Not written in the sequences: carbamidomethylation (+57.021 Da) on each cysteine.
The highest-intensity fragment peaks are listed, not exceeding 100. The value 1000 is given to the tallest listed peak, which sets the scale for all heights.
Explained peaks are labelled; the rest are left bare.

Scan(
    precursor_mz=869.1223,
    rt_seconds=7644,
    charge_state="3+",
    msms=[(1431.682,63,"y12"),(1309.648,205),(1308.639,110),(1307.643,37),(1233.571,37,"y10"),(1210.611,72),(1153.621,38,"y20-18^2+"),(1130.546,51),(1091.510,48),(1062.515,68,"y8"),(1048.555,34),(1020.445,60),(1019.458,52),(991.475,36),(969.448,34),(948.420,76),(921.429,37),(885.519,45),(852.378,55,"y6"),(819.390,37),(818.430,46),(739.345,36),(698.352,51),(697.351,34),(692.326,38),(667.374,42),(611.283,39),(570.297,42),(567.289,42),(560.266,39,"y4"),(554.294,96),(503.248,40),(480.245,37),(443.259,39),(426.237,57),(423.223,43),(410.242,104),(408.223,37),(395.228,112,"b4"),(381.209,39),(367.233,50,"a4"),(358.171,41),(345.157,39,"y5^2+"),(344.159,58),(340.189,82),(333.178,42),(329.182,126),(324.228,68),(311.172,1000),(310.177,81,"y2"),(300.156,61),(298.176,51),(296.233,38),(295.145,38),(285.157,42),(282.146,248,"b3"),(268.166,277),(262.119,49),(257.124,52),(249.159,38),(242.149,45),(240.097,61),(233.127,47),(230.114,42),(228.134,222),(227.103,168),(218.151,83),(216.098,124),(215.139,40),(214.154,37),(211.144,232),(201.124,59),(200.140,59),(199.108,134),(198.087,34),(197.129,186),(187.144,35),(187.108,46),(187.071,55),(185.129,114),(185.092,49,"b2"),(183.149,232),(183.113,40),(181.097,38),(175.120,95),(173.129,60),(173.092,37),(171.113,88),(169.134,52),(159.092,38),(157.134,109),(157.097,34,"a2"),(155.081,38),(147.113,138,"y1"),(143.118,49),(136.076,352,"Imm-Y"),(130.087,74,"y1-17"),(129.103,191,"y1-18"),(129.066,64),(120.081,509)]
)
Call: [Acetyl]-AAPLIPLSQQIPTGNPLYESYYK
Certainty: very high, 99%
PTMs: acetylation on the N-terminus | Precursor error: -1.0 ppm | Bonds covered: 11 of 22 | From protein: Epidermal growth factor receptor pathway substrate 15 like 1 (EPS15L1, A0ABI8APC0) | Protein positions: 94-116 | Organism: Felis catus

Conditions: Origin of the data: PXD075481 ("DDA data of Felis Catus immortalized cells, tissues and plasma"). organism=Felis catus. The sample: material: brain tissue; health: healthy. Proteolysis: trypsin. Fragmentation was carried out by HCD, with Q Exactive HF as the instrument.